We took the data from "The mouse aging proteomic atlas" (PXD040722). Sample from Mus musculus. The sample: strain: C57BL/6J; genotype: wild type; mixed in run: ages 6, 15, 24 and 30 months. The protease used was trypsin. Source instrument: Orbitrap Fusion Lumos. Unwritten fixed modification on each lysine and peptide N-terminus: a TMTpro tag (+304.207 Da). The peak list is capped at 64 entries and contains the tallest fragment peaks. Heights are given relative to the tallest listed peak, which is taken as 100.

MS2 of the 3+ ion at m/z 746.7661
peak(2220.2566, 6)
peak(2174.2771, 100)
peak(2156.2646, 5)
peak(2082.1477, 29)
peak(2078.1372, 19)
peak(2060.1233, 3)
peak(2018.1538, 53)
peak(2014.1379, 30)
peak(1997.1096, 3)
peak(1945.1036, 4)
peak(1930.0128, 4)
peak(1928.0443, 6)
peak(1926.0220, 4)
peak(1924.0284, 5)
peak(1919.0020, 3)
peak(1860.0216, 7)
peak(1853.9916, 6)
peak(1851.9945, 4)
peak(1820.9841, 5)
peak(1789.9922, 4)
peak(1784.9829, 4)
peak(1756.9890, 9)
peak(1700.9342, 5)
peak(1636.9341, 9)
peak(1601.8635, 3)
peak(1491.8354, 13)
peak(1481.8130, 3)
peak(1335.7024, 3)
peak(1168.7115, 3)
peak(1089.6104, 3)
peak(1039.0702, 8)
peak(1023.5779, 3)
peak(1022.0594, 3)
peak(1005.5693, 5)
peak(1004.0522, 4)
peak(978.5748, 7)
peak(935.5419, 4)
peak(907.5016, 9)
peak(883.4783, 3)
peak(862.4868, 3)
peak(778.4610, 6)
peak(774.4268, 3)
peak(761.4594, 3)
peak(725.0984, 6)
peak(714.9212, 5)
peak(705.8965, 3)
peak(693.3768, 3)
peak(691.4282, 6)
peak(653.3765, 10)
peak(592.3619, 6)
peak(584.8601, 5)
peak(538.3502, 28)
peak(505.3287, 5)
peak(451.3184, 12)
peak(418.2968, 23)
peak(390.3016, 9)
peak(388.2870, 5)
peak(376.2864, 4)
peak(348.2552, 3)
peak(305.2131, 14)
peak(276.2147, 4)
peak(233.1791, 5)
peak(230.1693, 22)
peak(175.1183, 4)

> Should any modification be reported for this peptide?
Yes, modified as follows: oxidation on M8.

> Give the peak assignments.
305.2131 [whole tag], 390.3016 [a1], 418.2968 [b1], 451.3184 [y1], 505.3287 [b2], 538.3502 [y2], 592.3619 [b3], 653.3765 [y3], 691.4282 [b4], 774.4268 [y8^2+], 778.4610 [b5], 907.5016 [b6], 1089.6104 [b8-CH4SO], 1168.7115 [y5-CH4SO], 1636.9341 [b10-CH4SO], 1700.9342 [b10], 1756.9890 [y11-CH4SO], 1820.9841 [y11]

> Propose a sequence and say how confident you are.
{"ISSVSEVM(ox)KDSK": 0.99}

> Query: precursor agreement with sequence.
The computed m/z is 746.7659; the error is therefore +0.3 ppm.

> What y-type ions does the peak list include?
y1, y2, y3, y8 and y11.